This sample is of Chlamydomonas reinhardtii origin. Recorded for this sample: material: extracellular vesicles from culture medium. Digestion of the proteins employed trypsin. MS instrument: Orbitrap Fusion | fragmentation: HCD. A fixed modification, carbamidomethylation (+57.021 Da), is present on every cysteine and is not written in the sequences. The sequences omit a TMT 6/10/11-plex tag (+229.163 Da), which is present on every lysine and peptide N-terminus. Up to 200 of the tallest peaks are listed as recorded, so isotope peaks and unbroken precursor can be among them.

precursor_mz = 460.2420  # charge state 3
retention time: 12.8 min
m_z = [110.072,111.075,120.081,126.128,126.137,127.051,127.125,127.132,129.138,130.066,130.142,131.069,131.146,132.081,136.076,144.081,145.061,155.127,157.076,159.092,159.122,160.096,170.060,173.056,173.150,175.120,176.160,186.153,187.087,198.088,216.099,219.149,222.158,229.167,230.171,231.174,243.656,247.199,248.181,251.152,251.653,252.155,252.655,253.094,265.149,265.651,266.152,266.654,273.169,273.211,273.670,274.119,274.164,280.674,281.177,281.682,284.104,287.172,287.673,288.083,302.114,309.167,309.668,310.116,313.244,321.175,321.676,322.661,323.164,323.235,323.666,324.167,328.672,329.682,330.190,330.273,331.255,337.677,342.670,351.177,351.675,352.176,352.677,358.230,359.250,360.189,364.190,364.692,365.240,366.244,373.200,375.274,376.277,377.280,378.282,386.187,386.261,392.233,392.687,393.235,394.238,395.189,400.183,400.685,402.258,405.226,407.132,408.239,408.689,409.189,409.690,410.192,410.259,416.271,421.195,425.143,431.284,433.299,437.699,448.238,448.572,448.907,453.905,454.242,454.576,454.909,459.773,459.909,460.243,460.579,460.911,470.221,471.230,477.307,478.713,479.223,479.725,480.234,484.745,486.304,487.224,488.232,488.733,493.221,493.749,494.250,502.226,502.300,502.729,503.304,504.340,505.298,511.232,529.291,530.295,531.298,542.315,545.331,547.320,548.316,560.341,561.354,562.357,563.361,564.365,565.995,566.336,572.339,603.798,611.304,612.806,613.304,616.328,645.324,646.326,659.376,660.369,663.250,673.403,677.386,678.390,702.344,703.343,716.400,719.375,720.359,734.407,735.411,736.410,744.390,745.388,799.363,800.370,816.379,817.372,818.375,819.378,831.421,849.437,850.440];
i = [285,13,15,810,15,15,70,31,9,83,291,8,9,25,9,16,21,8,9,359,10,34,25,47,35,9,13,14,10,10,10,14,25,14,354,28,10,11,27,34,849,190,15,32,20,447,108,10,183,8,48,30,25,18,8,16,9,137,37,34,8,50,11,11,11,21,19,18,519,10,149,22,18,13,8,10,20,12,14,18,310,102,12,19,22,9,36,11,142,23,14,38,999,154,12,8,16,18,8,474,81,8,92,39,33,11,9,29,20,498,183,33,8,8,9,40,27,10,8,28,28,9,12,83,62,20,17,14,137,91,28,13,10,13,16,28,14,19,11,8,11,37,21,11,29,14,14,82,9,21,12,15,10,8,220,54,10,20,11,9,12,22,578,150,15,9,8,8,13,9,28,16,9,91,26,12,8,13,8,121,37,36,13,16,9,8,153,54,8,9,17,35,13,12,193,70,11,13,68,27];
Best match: YHDGDWK
Probability: 98%
Modifications: only the fixed ones
Calculated mass: 1377.7083 Da
Precursor mass error: -3.0 ppm
Assigned peaks:
y1: 376.277
y2: 562.357
y2++: 281.682
y3: 677.386
y4: 734.407
y5: 849.437
y6++: 493.749
b1: 393.235
b2: 530.295
b2++: 265.651
b3: 645.324
b3++: 323.164
b4: 702.344
b4++: 351.675
b5: 817.372
b5++: 409.189
b6++: 502.226
y1-NH3: 359.250
y2-NH3: 545.331
y2-NH3++: 273.169
y3-H2O: 659.376
y3-H2O++: 330.190
y4-H2O: 716.400
y5-H2O: 831.421
y6-H2O++: 484.745
b4-H2O++: 342.670
b5-H2O: 799.363
b5-H2O++: 400.183
b6-H2O++: 493.221
a1: 365.240
a2: 502.300
precursor-H2O+++: 454.242
precursor+++: 460.243
internal-DG-CO: 145.061
internal-DG: 173.056
internal-HD: 253.094
internal-DW-CO: 274.119
internal-DGD: 288.083
internal-DW: 302.114
internal-HDG: 310.116
internal-HDGD: 425.143
H immonium: 110.072
Y immonium: 136.076
W immonium: 159.092
intact tag: 230.171
reporter: 126.128
reporter: 127.125
reporter: 127.132
reporter: 129.138
reporter: 130.142
reporter: 131.146
H immonium isotope: 111.075
W immonium isotope: 160.096
intact tag isotope: 231.174
b2++ isotope: 266.152
b2++ 2nd isotope: 266.654
y2-NH3++ isotope: 273.670
b3++ isotope: 323.666
b3++ 2nd isotope: 324.167
b4++ isotope: 352.176
b4++ 2nd isotope: 352.677
a1 isotope: 366.244
y1 isotope: 377.280
y1 2nd isotope: 378.282
b1 isotope: 394.238
b5-H2O++ isotope: 400.685
b5++ isotope: 409.690
b5++ 2nd isotope: 410.192
precursor-H2O+++ isotope: 454.576
precursor-H2O+++ 2nd isotope: 454.909
precursor+++ isotope: 460.579
precursor+++ 2nd isotope: 460.911
y6++ isotope: 494.250
b6++ isotope: 502.729
a2 isotope: 503.304
b2 isotope: 531.298
y2 isotope: 563.361
y2 2nd isotope: 564.365
b3 isotope: 646.326
y3 isotope: 678.390
b4 isotope: 703.343
y4 isotope: 735.411
y4 2nd isotope: 736.410
b5-H2O isotope: 800.370
b5 isotope: 818.375
b5 2nd isotope: 819.378
y5 isotope: 850.440